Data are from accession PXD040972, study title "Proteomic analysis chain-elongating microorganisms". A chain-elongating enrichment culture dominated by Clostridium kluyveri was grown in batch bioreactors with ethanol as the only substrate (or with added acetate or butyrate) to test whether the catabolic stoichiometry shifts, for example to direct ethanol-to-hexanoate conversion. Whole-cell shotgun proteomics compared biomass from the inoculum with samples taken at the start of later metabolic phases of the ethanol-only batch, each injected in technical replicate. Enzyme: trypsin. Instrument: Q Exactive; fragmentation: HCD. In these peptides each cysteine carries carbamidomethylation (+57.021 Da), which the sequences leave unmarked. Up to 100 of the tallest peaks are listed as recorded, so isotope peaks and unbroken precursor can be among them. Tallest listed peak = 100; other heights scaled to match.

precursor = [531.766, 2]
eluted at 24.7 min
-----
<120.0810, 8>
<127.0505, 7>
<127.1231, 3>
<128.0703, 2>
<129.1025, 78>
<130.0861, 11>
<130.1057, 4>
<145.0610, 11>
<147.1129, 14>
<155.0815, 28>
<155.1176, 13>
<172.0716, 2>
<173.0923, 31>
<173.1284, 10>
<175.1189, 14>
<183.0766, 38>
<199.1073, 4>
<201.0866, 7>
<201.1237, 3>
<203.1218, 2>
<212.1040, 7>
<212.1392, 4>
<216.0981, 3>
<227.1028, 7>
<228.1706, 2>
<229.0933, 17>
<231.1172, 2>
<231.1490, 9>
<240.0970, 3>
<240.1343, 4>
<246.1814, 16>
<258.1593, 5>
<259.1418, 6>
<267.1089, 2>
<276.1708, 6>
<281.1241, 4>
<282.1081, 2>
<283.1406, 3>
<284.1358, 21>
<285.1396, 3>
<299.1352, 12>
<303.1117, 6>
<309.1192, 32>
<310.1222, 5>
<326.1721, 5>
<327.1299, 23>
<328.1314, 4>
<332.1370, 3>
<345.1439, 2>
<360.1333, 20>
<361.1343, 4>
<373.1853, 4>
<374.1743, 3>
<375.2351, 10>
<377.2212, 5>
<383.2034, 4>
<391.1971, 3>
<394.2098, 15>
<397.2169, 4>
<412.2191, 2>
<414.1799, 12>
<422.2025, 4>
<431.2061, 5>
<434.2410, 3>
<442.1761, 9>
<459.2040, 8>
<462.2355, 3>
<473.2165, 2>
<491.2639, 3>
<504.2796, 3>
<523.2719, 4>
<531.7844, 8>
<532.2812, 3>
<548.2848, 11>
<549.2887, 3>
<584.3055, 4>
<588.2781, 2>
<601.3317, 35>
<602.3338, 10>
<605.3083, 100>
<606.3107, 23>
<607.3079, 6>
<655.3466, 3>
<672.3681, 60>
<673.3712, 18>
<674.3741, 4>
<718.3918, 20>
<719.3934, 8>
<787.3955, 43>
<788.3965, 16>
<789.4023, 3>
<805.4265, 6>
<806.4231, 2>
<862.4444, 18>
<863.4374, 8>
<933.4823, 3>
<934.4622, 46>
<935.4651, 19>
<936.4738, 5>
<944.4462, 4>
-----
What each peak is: y_1 +K (147.11), y_2 +V (246.18), y_3 +M (377.22), y_4 +N (491.26), y_5 +G (548.28), y_6 +G (605.31), y_7 +I (718.39), y_8 +S (805.43), y_9 +G (862.44), y_10 +A (933.48), b_2 +EA (201.09), b_4 +GS (345.14), y_1-H2O (129.10), y_1-NH3 (130.09), y_2-H2O (228.17), y_6-NH3 (588.28), y_8-H2O++ (394.21), b_2-H2O (183.08), b_3-H2O (240.10), b_4-H2O (327.13), a_2 (173.09), internal AGS (216.10), internal GGN (229.09), internal GNM (303.11), internal GGNM (360.13), y_1-H2O iso1 (130.11), b_4-H2O iso1 (328.13), internal GGNM iso1 (361.13), y_5 iso1 (549.29), y_6 iso1 (606.31), y_7 iso1 (719.39), y_8 iso1 (806.42)
Possible sequences:
1. EAGSIGGNMVK, probability 99%
Mods: none
Elemental formula: C43H75N13O16S
Intensity explained: 45%
Bond coverage: 10 of 10
Measured neutral mass: 1061.517 Da
Order not shown by the fragments: none